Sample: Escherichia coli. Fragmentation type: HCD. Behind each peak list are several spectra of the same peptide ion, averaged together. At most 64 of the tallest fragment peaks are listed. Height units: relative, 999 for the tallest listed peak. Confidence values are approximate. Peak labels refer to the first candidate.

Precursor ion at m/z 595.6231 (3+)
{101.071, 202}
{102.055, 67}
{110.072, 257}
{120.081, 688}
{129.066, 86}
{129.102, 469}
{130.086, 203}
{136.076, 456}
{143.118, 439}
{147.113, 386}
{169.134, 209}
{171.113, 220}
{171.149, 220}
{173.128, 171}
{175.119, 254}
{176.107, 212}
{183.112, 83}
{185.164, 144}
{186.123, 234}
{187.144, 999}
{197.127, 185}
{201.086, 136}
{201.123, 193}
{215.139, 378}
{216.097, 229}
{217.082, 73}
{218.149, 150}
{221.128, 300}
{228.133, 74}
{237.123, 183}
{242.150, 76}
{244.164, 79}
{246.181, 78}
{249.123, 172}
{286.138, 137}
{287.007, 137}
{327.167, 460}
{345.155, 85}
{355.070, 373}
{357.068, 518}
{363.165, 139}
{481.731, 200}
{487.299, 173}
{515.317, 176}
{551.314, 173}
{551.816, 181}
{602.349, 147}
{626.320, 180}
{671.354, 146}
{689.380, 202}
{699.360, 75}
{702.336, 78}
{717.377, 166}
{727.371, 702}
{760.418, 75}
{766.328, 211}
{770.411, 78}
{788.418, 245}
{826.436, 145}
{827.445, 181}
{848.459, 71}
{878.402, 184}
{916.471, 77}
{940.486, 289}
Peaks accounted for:
- a2, 187.144
- y1-H2O, 129.102
- Y immonium, 136.076
- y1, 147.113
- b2, 215.139
- y8, 788.418
- SGA internal, 216.097
- y1-NH3, 130.086
- y4-NH3++, 201.123
- b2-H2O, 197.127
- y5, 515.317
- y7, 717.377
- y6, 602.349
- SPT internal, 286.138
- y8-H2O, 770.411
- y2, 246.181
- y10, 916.471
- y7-H2O, 699.360
Proposed peptide: TITYTDSSGAAS[+27.9949]SPTAVK
Estimated probability: 0.85
Next best: -
Formula: C75H121N19O31
Theoretical neutral mass: 1783.8476 Da
Backbone bonds with an ion: 8 of 17
From protein: Flagellin (fliC, P04949)
Location: 343-360
Organism: Escherichia coli